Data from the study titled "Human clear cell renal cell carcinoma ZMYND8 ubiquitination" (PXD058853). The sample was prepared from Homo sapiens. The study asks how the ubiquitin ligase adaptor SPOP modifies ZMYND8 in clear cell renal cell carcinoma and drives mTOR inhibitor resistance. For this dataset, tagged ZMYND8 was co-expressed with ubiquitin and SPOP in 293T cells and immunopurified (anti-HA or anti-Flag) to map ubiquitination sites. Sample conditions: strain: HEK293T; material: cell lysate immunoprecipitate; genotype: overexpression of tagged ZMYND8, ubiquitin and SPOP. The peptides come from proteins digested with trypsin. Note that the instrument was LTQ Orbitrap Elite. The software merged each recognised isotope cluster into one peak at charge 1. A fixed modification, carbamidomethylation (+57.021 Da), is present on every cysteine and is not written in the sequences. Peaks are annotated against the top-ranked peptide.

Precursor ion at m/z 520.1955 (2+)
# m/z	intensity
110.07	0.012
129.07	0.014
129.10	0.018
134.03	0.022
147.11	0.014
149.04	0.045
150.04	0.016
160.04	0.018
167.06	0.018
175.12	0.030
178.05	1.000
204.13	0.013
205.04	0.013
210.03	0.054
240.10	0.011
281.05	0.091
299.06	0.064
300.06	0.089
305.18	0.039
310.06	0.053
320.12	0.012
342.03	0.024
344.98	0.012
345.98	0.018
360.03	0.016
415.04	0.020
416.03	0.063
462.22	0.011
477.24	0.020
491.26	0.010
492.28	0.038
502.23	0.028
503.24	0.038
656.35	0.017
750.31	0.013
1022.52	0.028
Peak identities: 147.11 y(1) | 462.22 y(4) | 750.31 y(6) | 129.10 y(1)-H2O
What it could be:
- ECCQAEDK (0.70)